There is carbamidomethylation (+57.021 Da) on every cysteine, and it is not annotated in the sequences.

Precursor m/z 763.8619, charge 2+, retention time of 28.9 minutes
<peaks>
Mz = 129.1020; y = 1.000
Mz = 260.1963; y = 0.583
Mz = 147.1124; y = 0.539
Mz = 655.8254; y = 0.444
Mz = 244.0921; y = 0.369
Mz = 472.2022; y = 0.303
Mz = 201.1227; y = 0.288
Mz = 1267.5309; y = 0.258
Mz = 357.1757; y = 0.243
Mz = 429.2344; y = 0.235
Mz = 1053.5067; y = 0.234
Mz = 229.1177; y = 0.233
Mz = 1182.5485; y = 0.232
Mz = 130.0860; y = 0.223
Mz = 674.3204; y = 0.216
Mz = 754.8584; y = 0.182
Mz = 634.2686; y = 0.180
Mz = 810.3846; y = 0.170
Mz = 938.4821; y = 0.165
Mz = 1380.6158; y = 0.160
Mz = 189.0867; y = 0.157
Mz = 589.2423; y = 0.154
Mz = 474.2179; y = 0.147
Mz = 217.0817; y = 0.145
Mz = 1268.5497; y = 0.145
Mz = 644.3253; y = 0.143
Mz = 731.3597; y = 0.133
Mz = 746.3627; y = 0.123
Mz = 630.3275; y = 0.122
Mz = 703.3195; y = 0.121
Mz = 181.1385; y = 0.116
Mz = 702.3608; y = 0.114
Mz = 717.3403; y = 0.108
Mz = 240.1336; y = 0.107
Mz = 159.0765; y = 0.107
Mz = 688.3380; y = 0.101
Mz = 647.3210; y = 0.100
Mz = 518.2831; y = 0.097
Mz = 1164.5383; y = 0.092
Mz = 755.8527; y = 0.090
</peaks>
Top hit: SQ(deam)KEDKYEEEIK
Match probability: 99%
Calculated monoisotopic mass: 1525.7148 Da
Precursor error: -3.6 ppm
Share of listed intensity explained: 62%
Source protein: Tropomyosin alpha-3 chain (TPM3, P06753)
Location: 216-227
Taxon: Homo sapiens
Neutral mass: 1525.709 Da
What each peak is: y1-H2O+ (129.10), y1-NH3+ (130.09), y1+ (147.11), a2+ (189.09), b2+ (217.08), y2+ (260.20), b4+ (474.22), y4+ (518.28), b5+ (589.24), b10++ (634.27), y5+ (647.32), y10++ (655.83), b6+ (717.34), precursor-H2O++ (754.86), y6+ (810.38), y7+ (938.48), y8+ (1053.51), y9-H2O+ (1164.54), y9+ (1182.55), b10+ (1267.53), b11+ (1380.62)

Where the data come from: The sample is from Homo sapiens. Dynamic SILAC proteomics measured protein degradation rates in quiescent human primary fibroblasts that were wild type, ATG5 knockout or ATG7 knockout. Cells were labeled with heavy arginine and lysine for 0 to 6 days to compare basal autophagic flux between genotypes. Experimental condition: strain: HCA2-hTert; material: primary fibroblasts; genotype: ATG5 knockout; treatment: heavy SILAC labeling (13C6 Arg, 13C6 Lys); time: 4 days of labeling; medium: SILAC MEM with 15% dialyzed FBS; setting: confluent quiescent culture; fraction: 1. Which fragmentation method? HCD.